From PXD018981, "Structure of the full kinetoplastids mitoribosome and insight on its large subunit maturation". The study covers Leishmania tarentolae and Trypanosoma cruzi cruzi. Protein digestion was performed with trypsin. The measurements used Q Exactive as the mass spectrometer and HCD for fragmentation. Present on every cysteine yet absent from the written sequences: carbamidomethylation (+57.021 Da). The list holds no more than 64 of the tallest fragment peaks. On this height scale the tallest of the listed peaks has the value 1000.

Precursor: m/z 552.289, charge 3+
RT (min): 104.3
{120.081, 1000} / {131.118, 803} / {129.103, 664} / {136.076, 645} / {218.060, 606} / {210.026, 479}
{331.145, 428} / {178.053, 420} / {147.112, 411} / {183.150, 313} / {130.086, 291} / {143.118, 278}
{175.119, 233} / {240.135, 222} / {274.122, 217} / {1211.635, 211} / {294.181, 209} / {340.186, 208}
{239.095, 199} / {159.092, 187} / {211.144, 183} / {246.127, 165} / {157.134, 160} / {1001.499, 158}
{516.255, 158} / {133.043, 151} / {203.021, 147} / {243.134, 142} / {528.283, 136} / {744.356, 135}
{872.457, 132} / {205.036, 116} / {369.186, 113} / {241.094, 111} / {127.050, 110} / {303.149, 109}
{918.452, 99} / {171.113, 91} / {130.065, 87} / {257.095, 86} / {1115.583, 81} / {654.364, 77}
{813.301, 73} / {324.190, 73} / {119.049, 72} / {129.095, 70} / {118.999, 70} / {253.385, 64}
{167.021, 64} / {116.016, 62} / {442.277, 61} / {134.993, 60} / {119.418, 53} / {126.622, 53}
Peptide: LCGLPLEKSEAYFK
Confidence in the match: firm
PTMs: only the fixed ones; Chemical formula: C76H119N17O22S; Calculated mass: 1653.8436 Da; Intensity explained: 46%; Protein's organism: Leishmania tarentolae; Neutral mass: 1653.845 Da
Identified fragments:
120.081: imm F
129.103: y1-H2O
130.086: y1-NH3
133.043: imm C(cam)
136.076: imm Y
147.112: y1
246.127: a2
274.122: b2
294.181: y2
303.149: a3
331.145: b3
340.186: int. PLE
528.283: y4
654.364: b6
744.356: y6
872.457: y7
1001.499: y8
1211.635: y10